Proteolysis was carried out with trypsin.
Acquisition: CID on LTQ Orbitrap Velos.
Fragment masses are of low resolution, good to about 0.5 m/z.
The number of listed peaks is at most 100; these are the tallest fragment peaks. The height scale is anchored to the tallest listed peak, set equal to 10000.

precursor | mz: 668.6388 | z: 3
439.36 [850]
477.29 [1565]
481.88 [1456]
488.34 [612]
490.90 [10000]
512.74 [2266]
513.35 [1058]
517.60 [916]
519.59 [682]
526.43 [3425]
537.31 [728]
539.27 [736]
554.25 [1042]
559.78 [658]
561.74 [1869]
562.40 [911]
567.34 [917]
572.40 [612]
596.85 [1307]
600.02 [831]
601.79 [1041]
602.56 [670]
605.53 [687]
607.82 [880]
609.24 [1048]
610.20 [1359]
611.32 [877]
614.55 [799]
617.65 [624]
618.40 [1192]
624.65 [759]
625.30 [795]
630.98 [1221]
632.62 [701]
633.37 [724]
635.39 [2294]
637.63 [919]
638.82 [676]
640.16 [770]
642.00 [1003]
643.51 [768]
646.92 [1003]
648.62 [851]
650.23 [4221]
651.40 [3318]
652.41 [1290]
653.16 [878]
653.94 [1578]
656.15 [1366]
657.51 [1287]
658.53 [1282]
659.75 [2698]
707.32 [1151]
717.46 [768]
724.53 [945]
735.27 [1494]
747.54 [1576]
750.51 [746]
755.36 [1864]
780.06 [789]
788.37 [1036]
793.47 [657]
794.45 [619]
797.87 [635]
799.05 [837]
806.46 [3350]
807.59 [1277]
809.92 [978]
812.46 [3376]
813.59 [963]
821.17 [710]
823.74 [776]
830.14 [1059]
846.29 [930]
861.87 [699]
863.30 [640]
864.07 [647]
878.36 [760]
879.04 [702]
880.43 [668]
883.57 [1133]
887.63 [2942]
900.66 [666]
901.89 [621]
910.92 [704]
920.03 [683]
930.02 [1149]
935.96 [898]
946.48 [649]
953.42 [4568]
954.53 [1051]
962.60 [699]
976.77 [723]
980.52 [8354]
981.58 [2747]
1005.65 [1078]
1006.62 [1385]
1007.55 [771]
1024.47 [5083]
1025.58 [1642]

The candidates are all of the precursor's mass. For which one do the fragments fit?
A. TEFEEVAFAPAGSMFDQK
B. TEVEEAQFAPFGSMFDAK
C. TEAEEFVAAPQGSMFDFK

Answer: A (TEFEEVAFAPAGSMFDQK). Matched b and y ion counts: 14 for A, 6 for B and 5 for C.

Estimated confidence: confident
Peak assignments: [(537.31, "y_4"), (755.36, "y_6"), (812.46, "y_7"), (980.52, "y_9"), (490.90, "y_9++"), (526.43, "y_10++"), (600.02, "y_11++"), (635.39, "y_12++"), (887.63, "y_16++"), (735.27, "b_6"), (806.46, "b_7"), (953.42, "b_8"), (1024.47, "b_9"), (512.74, "b_9++"), (596.85, "b_11++"), (625.30, "b_12++"), (788.37, "b_7-H2O"), (807.59, "b_7 M+1"), (813.59, "y_7 M+1"), (954.53, "b_8 M+1"), (981.58, "y_9 M+1"), (1025.58, "b_9 M+1")]